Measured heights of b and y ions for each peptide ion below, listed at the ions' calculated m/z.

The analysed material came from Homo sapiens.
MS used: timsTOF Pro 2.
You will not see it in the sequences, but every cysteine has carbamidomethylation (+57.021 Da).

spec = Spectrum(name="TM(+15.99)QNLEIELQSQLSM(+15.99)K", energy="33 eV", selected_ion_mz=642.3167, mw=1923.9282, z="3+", mz=[377.149, 381.180, 419.210, 475.752, 491.192, 494.264, 540.274, 604.276, 622.323, 709.355, 717.879, 733.319, 837.413, 846.403, 950.498, 975.445, 1079.540], rel_int=[574, 731, 895, 820, 522, 537, 686, 999, 753, 656, 239, 723, 962, 395, 380, 619, 462], annotation=["b3", "y3", "y7^2+", "y8^2+", "b4", "y4", "y9^2+", "b5", "y5", "y6", "y12^2+", "b6", "y7", "b7", "y8", "b8", "y9"])

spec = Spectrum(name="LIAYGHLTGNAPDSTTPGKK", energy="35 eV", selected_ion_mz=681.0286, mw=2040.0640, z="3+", mz=[298.213, 429.282, 435.248, 465.748, 501.267, 520.780, 530.330, 556.298, 631.377, 637.323, 655.356, 718.409, 762.394, 768.440, 833.436, 869.488, 872.437, 907.955, 926.509, 930.489, 1001.526, 1040.552, 1111.589, 1273.638, 1386.722], rel_int=[454, 593, 618, 829, 515, 188, 345, 533, 478, 539, 357, 993, 551, 569, 406, 412, 739, 999, 375, 557, 285, 363, 164, 418, 460], annotation=["b3", "y4", "b8^2+", "y9^2+", "y10^2+", "b10^2+", "y5", "b11^2+", "y6", "y13^2+", "b6", "y7", "y15^2+", "b7", "y8", "b8", "y17^2+", "y18^2+", "b9", "y9", "y10", "b10", "b11", "y13", "y14"])

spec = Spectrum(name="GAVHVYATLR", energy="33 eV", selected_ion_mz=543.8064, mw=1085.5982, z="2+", mz=[365.193, 389.251, 460.288, 464.262, 623.351, 627.325, 698.362, 722.420, 799.410, 859.478], rel_int=[541, 433, 700, 522, 999, 204, 439, 993, 229, 484], annotation=["b4", "y3", "y4", "b5", "y5", "b6", "b7", "y6", "b8", "y7"])

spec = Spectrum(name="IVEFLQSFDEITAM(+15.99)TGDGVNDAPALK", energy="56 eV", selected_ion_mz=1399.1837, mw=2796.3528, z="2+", mz=[428.287, 489.271, 499.324, 728.394, 730.413, 884.484, 964.514, 1208.583, 1321.667, 1476.700], rel_int=[396, 831, 999, 425, 979, 346, 544, 583, 386, 99], annotation=["y4", "b4", "y5", "y7", "b6", "y9", "b8", "b10", "b11", "y15"])

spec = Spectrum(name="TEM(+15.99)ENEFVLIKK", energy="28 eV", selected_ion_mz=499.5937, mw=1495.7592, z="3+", mz=[251.192, 275.208, 378.133, 388.292, 495.803, 501.376, 507.176, 560.324, 600.444, 621.218, 633.842, 675.834, 698.363, 747.513, 750.261, 876.555, 897.329, 990.598, 1119.641], rel_int=[649, 999, 320, 413, 569, 982, 308, 557, 514, 245, 877, 329, 325, 295, 371, 215, 325, 291, 148], annotation=["y4^2+", "y2", "b3", "y3", "y8^2+", "y4", "b4", "y9^2+", "y5", "b5", "y10^2+", "b11^2+", "y11^2+", "y6", "b6", "y7", "b7", "y8", "y9"])

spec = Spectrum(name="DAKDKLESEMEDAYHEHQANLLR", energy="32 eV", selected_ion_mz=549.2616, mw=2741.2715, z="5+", mz=[401.287, 430.193, 490.767, 508.748, 515.330, 558.288, 559.297, 574.269, 586.367, 640.828, 671.372, 676.347, 714.426, 733.860, 800.415, 851.485, 863.902, 887.447, 928.423, 980.527, 1016.490, 1117.586, 1171.503, 1391.599], rel_int=[682, 437, 862, 617, 393, 388, 590, 595, 999, 715, 284, 382, 328, 808, 453, 584, 480, 229, 573, 497, 491, 126, 49, 191], annotation=["y3", "b4", "y8^2+", "b9^2+", "y4", "b5", "y9^2+", "b10^2+", "y5", "y10^2+", "b6", "y11^2+", "y6", "y12^2+", "b7", "y7", "y14^2+", "b8", "y15^2+", "y8", "b9", "y9", "b20^2+", "b12"])

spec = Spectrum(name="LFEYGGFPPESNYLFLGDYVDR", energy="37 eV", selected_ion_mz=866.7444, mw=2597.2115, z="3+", mz=[389.214, 390.202, 552.278, 610.287, 667.305, 667.309, 724.326, 814.377, 837.410, 892.928, 984.479, 1097.563, 1260.626], rel_int=[412, 715, 458, 550, 302, 586, 568, 605, 586, 999, 697, 247, 92], annotation=["y3", "b3", "y4", "b5", "y5", "b6", "y6", "b7", "y7", "y15^2+", "y8", "y9", "y10"])

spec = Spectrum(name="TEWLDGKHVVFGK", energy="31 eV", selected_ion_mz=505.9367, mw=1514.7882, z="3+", mz=[343.703, 351.203, 436.261, 450.271, 493.775, 549.340, 550.317, 643.356, 686.398, 814.493, 830.404, 871.515, 986.542, 1099.626], rel_int=[688, 918, 591, 46, 571, 326, 525, 387, 367, 163, 382, 489, 999, 301], annotation=["y6^2+", "y3", "y8^2+", "y4", "y9^2+", "y5", "y10^2+", "y11^2+", "y6", "y7", "b7", "y8", "y9", "y10"])

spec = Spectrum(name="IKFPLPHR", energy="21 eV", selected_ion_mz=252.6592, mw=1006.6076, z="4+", mz=[310.187, 312.178, 389.255, 409.231, 522.315, 619.367, 766.436], rel_int=[999, 408, 420, 749, 432, 426, 55], annotation=["y5^2+", "y2", "b3", "y3", "y4", "y5", "y6"])

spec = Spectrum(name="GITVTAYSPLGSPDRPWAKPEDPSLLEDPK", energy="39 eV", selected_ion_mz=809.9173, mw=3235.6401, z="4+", mz=[244.166, 272.160, 359.193, 472.277, 543.314, 601.319, 620.309, 684.356, 706.377, 793.409, 801.435, 812.914, 898.488, 999.526, 1013.515, 1045.531, 1089.047, 1222.626, 1239.610, 1262.129, 1266.142, 1439.735], rel_int=[999, 932, 797, 624, 605, 720, 759, 884, 432, 759, 307, 605, 173, 490, 423, 528, 720, 730, 519, 836, 615, 471], annotation=["y2", "b3", "y3", "b5", "b6", "y5", "y11^2+", "y12^2+", "b7", "b8", "y7", "y14^2+", "y8", "b19^2+", "y9", "y18^2+", "y19^2+", "y22^2+", "y11", "b24^2+", "y23^2+", "b27^2+"])